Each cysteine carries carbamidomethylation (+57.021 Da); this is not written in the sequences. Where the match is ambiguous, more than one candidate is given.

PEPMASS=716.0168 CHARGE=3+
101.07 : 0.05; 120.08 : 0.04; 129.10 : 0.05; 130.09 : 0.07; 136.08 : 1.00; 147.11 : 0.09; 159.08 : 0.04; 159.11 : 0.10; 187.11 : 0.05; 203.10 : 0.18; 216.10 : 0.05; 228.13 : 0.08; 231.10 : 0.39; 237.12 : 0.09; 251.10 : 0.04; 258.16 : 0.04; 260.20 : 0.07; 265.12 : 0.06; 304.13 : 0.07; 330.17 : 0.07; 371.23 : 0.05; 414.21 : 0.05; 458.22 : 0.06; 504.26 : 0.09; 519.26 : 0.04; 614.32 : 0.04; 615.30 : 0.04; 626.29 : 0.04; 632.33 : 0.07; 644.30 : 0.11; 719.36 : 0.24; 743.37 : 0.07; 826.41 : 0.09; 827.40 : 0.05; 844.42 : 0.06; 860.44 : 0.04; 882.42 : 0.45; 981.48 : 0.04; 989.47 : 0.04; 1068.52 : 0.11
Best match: TEVQWVTYASVYSQDELK [99%]
Modified residues: none
Molecular formula: C97H144N22O33
Monoisotopic mass: 2145.0266 Da
Matched intensity: 94%
Bonds covered: 14 of 17
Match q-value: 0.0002
Order not fixed by the main ion series: T1-E2, Y8-A9, D15-E16
Annotation:
147.11,y1
260.20,y2
504.26,y4
632.33,y5
719.36,y6
882.42,y7
981.48,y8
1068.52,y9
231.10,b2
330.17,b3
458.22,b4
644.30,b5
743.37,b6
844.42,b7
129.10,y1-18
130.09,y1-17
371.23,y3-18
615.30,y5-17
626.29,b5-18
826.41,b7-18
827.40,b7-17
989.47,b8-18
203.10,a2
159.08,int(AS)
159.11,int(SV-28)
187.11,int(SV)
216.10,int(SQ)
228.13,int(VQ)
237.12,int(TY-28)
251.10,int(YS)
265.12,int(TY)
414.21,int(VQW)
101.07,imm. Q
136.08,imm. Y

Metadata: Organism of origin: Salmo salar. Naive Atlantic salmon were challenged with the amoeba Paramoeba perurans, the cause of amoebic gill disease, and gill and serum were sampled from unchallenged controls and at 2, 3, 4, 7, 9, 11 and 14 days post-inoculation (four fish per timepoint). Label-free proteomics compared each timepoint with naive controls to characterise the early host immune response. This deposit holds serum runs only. Recorded for this sample: material: blood serum. Protease used: trypsin. Recorded with HCD fragmentation (instrument: Q Exactive).